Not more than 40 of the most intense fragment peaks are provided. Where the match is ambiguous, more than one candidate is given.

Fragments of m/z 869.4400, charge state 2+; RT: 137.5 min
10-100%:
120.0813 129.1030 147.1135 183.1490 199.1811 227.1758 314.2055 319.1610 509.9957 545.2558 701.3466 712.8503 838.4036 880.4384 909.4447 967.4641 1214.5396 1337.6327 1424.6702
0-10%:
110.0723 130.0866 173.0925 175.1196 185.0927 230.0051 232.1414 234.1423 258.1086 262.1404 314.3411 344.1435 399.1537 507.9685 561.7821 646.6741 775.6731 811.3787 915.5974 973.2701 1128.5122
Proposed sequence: LLSPISSMAHGVPEGDK
Confidence in the match: strong
Chemical formula: C75H124N20O25S
Theoretical neutral mass: 1736.8767 Da
Precursor mass error: -6.5 ppm
Share of listed intensity explained: 64%
Bonds covered: 10 of 16
Measured neutral mass: 1736.865 Da
Fragment assignments: 110.0723 [immonium H] | 129.1030 [y1-H2O] | 130.0866 [y1-NH3] | 147.1135 [y1] | 185.0927 [internal-SP] | 199.1811 [a2] | 227.1758 [b2] | 262.1404 [y2] | 314.2055 [b3] | 319.1610 [y3] | 399.1537 [internal-PEGD] | 545.2558 [y5] | 701.3466 [y7] | 712.8503 [y14(2+)] | 838.4036 [y8] | 909.4447 [y9] | 1214.5396 [y12] | 1424.6702 [y14]

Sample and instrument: Sample origin: Homo sapiens. Conditions of this sample: strain: HEK293T; material: cells; method: Q Exactive, data-dependent MS/MS. Proteolysis was carried out with trypsin. Precursors were fragmented using HCD.